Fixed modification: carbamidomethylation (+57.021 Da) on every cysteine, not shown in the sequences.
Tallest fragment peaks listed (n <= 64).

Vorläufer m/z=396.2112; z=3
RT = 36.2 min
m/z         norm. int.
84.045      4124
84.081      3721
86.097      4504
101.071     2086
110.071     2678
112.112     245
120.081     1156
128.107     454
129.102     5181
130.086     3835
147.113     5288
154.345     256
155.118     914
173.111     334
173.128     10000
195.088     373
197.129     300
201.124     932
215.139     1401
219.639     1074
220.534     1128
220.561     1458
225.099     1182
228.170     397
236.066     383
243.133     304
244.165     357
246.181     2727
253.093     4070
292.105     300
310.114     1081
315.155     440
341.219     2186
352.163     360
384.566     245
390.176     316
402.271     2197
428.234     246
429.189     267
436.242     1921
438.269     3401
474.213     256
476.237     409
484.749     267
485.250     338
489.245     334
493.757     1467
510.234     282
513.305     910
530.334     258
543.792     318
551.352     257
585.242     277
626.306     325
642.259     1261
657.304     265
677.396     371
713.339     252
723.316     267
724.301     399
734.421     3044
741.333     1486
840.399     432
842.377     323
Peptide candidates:
* TVDHGFQGVVK | very strong
Chemical formula: C53H83N15O16; Error: -2.1 ppm; Bonds covered: 9 of 10; Source protein: Large ribosomal subunit protein uL3m (mRpL3, Q9VXQ0); Protein's organism: Drosophila melanogaster; Stretches of unproven order: T1-V2
Fragment assignments: 173.128 (y3++) | 147.113 (y1) | 129.102 (y1-H2O) | 84.045 (imm. Q-NH3) | 253.093 (internal DH) | 130.086 (y1-NH3) | 84.081 (imm. K-NH3) | 734.421 (y7) | 246.181 (y2) | 110.071 (imm. H) | 402.271 (y4) | 101.071 (imm. Q) | 436.242 (y8++) | 493.757 (y9++) | 225.099 (internal DH-CO) | 120.081 (imm. F) | 310.114 (internal DHG) | 201.124 (b2) | 513.305 (y5-NH3) | 228.170 (y2-H2O) | 195.088 (internal HG) | 677.396 (y6) | 352.163 (internal VDH) | 485.250 (y9-NH3++) | 842.377 (b8) | 390.176 (internal GFQG) | 510.234 (b5) | 484.749 (y9-H2O++) | 657.304 (b6) | 530.334 (y5)

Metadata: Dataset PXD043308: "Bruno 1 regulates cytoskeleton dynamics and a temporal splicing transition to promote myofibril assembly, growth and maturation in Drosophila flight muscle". The sample was taken from Drosophila melanogaster. Dissected flight muscle (30 flies per sample) processed with iST kit (trypsin); peptides separated on 25 cm C18 nanoLC column, 100 min gradient; Q Exactive HF, data-dependent top-10 acquisition, label-free. Experimental condition: material: flight muscle. The digestion used trypsin. Mass spectrometer: Q Exactive HF. Fragmentation method: HCD.